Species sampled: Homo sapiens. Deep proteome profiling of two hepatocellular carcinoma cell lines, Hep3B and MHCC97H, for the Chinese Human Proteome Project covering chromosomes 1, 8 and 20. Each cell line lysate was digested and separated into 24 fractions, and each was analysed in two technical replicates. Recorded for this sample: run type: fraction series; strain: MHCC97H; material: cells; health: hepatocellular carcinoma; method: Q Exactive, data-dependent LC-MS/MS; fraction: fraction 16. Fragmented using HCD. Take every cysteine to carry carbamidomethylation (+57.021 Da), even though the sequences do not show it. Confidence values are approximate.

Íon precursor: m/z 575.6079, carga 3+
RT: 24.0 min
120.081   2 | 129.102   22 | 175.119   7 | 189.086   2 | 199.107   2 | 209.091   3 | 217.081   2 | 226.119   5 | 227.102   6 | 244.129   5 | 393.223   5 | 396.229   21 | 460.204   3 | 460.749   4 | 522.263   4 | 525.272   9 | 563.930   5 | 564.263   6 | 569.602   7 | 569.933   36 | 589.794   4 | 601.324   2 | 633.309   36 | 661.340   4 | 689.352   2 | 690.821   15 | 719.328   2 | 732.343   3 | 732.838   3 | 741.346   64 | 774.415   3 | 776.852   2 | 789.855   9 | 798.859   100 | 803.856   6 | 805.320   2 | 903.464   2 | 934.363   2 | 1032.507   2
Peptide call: KDTDSEEEIREAFR
Confidence: 0.99
Mods: none
Chemical formula: C71H113N21O29
Monoisotopic mass: 1723.8013 Da
Precursor mass error: +0.3 ppm
Share of listed intensity explained: 87%
Bond coverage: 11 of 13
Precursor neutral mass: 1723.802 Da
Explained peaks:
- 175.119: y1
- 393.223: y3
- 522.263: y4
- 396.229: y6++
- 460.749: y7++
- 525.272: y8++
- 589.794: y9++
- 633.309: y10++
- 690.821: y11++
- 741.346: y12++
- 798.859: y13++
- 244.129: b2
- 460.204: b4
- 805.320: b7
- 934.363: b8
- 661.340: y5-NH3
- 903.464: y7-NH3
- 1032.507: y8-NH3
- 732.343: y12-H2O++
- 732.838: y12-NH3++
- 789.855: y13-H2O++
- 226.119: b2-H2O
- 227.102: b2-NH3
- 569.602: p-H2O+++
- 569.933: p-NH3+++
- 189.086: int(DT-CO)
- 217.081: int(DT)
- 120.081: imm(F)